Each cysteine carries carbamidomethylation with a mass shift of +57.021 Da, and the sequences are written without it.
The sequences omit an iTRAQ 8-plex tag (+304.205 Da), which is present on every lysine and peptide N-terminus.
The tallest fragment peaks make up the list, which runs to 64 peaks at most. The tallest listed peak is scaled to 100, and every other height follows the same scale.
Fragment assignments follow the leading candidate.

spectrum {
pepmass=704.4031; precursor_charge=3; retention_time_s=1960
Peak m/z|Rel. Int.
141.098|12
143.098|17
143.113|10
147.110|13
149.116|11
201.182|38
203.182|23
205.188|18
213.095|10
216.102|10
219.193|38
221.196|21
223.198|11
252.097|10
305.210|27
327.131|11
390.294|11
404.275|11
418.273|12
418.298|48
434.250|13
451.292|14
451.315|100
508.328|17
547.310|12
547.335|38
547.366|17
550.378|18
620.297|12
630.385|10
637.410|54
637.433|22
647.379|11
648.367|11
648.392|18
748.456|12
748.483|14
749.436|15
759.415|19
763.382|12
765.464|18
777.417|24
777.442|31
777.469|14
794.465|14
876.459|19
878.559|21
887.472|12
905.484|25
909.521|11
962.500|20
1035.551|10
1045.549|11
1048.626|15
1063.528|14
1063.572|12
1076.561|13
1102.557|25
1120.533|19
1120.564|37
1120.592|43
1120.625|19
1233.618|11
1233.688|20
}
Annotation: 451.315 = y(1); 637.410 = y(3); 418.298 = b(1); 1120.592 = b(8); 547.335 = b(2); 777.442 = b(4); 305.210 = intact tag; 905.484 = b(5); 1102.557 = b(8)-H2O; 878.559 = y(5); 962.500 = b(6); 759.415 = b(4)-H2O; 648.392 = b(3); 550.378 = y(2); 765.464 = y(4); 749.436 = a(4); 887.472 = b(5)-H2O; 748.456 = y(4)-NH3; 1063.572 = b(7); 1045.549 = b(7)-H2O; 390.294 = a(1); 1035.551 = a(7); 630.385 = b(3)-H2O
Match: IETEQGTGILQSVK
Posterior probability: 99%
Alternatives: -
Modifications: only the fixed ones | Molecular formula: C78[13C]14H159N23[15N]2O30 | Theoretical neutral mass: 2110.2095 Da | Backbone bonds with an ion: 13 of 13 | Source protein: DUF4097 domain-containing protein (FAM185A, A0ABI7Y056) | Taxon: Felis catus | Residues whose order the peaks leave open: none

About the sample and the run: The sample comes from Felis catus. Digest: trypsin. Instrument = TripleTOF 5600.